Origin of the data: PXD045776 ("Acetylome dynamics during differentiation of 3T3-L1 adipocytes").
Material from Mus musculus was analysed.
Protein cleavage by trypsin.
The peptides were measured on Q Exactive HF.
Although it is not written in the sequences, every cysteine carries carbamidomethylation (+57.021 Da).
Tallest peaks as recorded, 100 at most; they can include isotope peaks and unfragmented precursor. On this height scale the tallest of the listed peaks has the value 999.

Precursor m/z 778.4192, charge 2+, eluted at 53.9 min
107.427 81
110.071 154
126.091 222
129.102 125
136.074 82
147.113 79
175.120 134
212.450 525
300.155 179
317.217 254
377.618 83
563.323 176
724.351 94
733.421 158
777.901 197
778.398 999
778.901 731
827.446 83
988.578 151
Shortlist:
- IDAMHGVVGPYVK[+42.0106]K	0.98
Modifications: acetylation on K13
Elemental formula: C71H114N18O19S
Calculated monoisotopic mass: 1554.8228 Da
Precursor error: +0.7 ppm
Intensity explained: 37%
Bonds covered: 7 of 13
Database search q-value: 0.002
From protein: Phosphoglucomutase-1 (Pgm1, Q9D0F9)
Organism: Mus musculus
Order not shown by the fragments: I1-A3, G6-V7, G9-V12
Marked peaks: 110.071 immonium H | 126.091 immonium K(ac)-NH3 | 129.102 y1-H2O | 136.074 immonium Y | 147.113 y1 | 300.155 b3 | 317.217 y2 | 563.323 y10^2+ | 724.351 b7 | 733.421 y6 | 988.578 y9